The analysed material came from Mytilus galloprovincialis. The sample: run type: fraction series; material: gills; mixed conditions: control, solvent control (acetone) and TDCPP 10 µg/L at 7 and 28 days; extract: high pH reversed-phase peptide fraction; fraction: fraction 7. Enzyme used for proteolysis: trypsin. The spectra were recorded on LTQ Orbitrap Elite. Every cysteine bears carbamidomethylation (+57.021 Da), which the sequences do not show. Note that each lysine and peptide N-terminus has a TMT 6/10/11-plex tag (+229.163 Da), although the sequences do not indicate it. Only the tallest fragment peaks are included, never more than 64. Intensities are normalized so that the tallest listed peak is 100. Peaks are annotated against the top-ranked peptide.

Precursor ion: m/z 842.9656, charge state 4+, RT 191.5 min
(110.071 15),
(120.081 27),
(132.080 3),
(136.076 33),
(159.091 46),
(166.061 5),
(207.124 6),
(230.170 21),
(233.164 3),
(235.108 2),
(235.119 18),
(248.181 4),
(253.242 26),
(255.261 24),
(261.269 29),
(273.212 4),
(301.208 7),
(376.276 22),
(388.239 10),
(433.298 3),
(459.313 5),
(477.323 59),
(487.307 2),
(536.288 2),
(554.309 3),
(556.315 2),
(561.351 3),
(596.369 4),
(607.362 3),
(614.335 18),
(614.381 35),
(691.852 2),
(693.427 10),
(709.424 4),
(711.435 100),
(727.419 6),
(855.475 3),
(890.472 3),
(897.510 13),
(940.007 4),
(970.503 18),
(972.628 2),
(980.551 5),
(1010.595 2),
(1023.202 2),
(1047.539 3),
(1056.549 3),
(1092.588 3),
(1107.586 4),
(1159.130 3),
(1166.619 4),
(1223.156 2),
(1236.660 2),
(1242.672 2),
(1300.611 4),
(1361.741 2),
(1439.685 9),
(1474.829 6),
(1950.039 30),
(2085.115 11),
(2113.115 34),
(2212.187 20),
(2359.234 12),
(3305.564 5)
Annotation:
- 110.07: imm(H)
- 120.08: imm(F)
- 136.08: imm(Y)
- 159.09: imm(W)
- 207.12: int. PH-CO
- 230.17: tag ion
- 235.11: int. AY
- 235.12: int. PH
- 273.21: a1
- 301.21: b1
- 376.28: y1
- 388.24: b2
- 459.31: y2-H2O
- 477.32: y2
- 596.37: y3-H2O
- 614.34: b4
- 614.38: y3
- 693.43: y4-H2O
- 711.44: y4
- 727.42: b5
- 855.48: b6
- 890.47: b15 2+
- 897.51: y5
- 940.01: b16 2+
- 970.50: b7
- 1010.60: y6
- 1236.66: b21 2+
- 1300.61: b11
- 1439.69: b12-NH3
- 1950.04: b17
- 2085.12: a18
- 2113.12: b18
- 2212.19: b19
- 2359.23: b20
Rank 1: ASPELQDGSGERPLIVAYVFLWPHTK
Assignment confidence: very high, 99%
Mods: only the fixed ones
Mass error: -0.0 ppm
Backbone bonds with an ion: 18 of 25
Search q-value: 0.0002
Protein: Uncharacterized protein (MGAL_10B005399, A0A8B6FD06)
Residues: 537-562
Organism: Mytilus galloprovincialis
Measured neutral mass: 3367.833 Da
Order not shown by the fragments: P3-E4, G8-E11, R12-I15